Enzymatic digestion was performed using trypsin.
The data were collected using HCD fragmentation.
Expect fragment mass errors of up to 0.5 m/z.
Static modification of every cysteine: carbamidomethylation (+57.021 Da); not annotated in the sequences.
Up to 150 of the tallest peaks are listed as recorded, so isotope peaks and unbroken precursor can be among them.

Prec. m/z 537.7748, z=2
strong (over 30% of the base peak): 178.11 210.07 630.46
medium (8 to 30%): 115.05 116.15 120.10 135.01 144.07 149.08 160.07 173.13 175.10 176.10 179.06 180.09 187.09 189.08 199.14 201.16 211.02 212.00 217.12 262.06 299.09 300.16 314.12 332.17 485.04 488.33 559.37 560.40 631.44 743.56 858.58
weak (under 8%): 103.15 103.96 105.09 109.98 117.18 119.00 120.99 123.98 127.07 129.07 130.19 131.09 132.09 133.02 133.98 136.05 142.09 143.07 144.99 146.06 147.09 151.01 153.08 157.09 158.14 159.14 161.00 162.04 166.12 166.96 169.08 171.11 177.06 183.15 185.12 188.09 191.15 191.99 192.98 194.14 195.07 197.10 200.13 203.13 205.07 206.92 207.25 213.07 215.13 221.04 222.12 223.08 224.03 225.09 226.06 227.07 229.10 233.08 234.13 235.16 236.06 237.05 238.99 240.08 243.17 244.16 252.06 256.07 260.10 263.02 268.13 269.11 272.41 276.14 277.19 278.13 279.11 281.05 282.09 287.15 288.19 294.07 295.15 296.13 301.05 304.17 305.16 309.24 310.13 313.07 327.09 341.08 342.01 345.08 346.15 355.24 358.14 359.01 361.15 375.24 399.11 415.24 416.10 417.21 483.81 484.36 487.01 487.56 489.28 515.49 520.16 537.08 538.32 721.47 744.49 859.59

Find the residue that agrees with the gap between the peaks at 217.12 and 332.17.
The peaks are 115.05 apart, matching aspartate (D) with residue mass 115.03.

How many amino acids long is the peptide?
It contains 10 residues.

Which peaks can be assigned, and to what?
y1 (175.10), y3 (375.24), y4 (488.33), y5 (559.37), y6 (630.46), y7 (743.56), y8 (858.58), b2 (217.12), b3 (332.17), b2-H2O (199.14), b3-H2O (314.12), a2 (189.08), y4 M+1 (489.28), y5 M+1 (560.40), y6 M+1 (631.44), y7 M+1 (744.49), y8 M+1 (859.59)

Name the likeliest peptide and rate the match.
- DTDLAALAER | firm, 99%

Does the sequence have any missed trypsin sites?
The peptide contains none.

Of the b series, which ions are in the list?
b2 and b3.